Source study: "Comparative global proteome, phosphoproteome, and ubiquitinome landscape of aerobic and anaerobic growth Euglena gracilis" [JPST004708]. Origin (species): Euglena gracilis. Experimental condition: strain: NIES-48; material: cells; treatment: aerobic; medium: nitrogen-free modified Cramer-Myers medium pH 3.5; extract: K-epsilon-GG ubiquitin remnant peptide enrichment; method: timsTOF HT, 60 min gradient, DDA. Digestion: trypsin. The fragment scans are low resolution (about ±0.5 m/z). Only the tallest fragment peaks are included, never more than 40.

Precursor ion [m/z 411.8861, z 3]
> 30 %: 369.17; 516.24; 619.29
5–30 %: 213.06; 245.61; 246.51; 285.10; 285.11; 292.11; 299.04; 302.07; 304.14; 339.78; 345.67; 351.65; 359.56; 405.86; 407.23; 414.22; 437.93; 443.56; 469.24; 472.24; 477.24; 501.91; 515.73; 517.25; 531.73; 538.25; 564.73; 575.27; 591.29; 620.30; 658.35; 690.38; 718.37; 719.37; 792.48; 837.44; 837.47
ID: FRVSEVFHGR, high
Formula: C56H84N18O14
Intensity explained: 59%
Peak labels: b4^2 (245.61), b2 (304.14), y3 (369.17), y7-18^2 (407.23), b4-18 (472.24), b8^2 (501.91), y4 (516.24), y4+i (517.25), b5 (619.29), b5+i (620.30), b6 (718.37), b6+i (719.37)